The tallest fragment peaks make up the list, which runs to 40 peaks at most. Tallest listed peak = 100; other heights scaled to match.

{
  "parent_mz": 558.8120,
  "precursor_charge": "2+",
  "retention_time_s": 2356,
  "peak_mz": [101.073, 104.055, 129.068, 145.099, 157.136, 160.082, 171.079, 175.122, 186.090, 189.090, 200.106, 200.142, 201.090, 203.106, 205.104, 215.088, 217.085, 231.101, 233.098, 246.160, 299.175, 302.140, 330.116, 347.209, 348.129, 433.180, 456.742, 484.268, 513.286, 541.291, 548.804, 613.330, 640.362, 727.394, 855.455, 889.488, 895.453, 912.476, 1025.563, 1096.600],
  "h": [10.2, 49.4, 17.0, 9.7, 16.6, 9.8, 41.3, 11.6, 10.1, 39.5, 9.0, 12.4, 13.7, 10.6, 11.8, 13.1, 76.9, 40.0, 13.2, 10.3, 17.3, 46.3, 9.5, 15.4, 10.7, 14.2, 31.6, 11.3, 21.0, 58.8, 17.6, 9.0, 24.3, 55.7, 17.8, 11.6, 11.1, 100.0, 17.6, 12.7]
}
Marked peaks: 175.122 is y1+; 889.488 is y8+; 200.142 is a2+
Rank 1: NLTTLQVDGR 0.60
Observed mass: 1115.609 Da

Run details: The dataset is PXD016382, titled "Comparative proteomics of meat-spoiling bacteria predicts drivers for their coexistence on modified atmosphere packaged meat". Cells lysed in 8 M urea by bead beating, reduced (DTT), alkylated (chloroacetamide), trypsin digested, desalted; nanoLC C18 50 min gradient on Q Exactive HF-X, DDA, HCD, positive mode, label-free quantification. Sample details: material: bacterial cells; medium: meat simulation medium; time: exponential growth phase. The sample was digested using trypsin. Which instrument and fragmentation? Q Exactive HF-X and HCD.